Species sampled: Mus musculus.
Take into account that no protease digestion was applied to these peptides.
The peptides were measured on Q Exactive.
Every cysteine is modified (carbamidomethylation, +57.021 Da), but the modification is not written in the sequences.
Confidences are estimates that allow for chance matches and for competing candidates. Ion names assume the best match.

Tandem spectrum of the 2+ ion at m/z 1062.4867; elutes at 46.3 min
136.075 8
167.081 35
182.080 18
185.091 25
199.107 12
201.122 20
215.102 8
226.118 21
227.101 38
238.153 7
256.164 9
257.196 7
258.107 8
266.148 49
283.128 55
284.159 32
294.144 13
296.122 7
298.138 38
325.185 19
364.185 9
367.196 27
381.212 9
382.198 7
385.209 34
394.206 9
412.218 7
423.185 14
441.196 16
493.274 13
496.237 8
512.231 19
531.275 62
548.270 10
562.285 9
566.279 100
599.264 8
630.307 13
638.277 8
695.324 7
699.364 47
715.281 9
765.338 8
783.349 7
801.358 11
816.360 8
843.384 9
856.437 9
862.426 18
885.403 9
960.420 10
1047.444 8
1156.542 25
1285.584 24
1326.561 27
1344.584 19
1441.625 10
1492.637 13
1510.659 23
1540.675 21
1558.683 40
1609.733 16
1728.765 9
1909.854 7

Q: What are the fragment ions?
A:
182.080 y1
283.128 y2
382.198 y3
566.279 y5
695.324 y6
1909.854 y19
215.102 b2
441.196 b4
512.231 b5
599.264 b6
1156.542 b12
1285.584 b13
1558.683 b16
364.185 y3-18
548.270 y5-18
294.144 b3-18
423.185 b4-18
638.277 b7-18
1540.675 b16-18
284.159 a3
298.138 internal PEA
385.209 internal PSVT
136.075 immonium Y

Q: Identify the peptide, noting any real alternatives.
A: (ac)-ATPEASGSGEKVEGSEPSVTY - high

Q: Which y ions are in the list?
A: y1, y2, y3, y5, y6 and y19.

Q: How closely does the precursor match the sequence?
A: The error is +2.2 ppm relative to the theoretical m/z of 1062.4844.

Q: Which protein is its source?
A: Cytochrome b5 type B (Cyb5b, Q9CQX2), residues 2 to 22.